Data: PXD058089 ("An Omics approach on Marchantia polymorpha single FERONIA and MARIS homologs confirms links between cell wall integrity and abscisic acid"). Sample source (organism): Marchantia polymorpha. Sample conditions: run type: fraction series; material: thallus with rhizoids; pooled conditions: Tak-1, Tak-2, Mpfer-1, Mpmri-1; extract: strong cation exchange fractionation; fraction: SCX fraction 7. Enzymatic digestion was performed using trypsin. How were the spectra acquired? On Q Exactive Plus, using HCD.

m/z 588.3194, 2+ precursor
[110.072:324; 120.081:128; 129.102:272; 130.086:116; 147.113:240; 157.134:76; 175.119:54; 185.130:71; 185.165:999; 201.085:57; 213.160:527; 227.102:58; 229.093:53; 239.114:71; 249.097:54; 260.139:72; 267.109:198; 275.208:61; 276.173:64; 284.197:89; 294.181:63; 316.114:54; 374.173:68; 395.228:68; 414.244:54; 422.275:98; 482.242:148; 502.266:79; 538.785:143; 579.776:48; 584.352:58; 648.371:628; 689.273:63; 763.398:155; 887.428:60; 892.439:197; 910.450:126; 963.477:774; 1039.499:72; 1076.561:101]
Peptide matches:
1. VLAEDPEFKK - 0.99
Modified residues: none | Calculated monoisotopic mass: 1174.6234 Da | Matched intensity: 79% | Observed mass: 1174.624 Da
Matched peaks:
[110.072:324 ?; 120.081:128 immonium F; 129.102:272 y1-18; 130.086:116 y1-17; 147.113:240 y1; 157.134:76 internal LA-28; 175.119:54 ?; 185.130:71 internal LA; 185.165:999 a2; 201.085:57 internal AE; 213.160:527 b2; 227.102:58 internal PE; 229.093:53 ?; 239.114:71 ?; 249.097:54 ?; 260.139:72 ?; 267.109:198 ?; 275.208:61 y2; 276.173:64 internal FK; 284.197:89 b3; 294.181:63 ?; 316.114:54 internal AED; 374.173:68 internal PEF; 395.228:68 b4-18; 414.244:54 ?; 422.275:98 y3; 482.242:148 y8^2; 502.266:79 internal PEFK; 538.785:143 y9^2; 579.776:48 ?; 584.352:58 ?; 648.371:628 y5; 689.273:63 ?; 763.398:155 y6; 887.428:60 ?; 892.439:197 y7; 910.450:126 ?; 963.477:774 y8; 1039.499:72 ?; 1076.561:101 y9]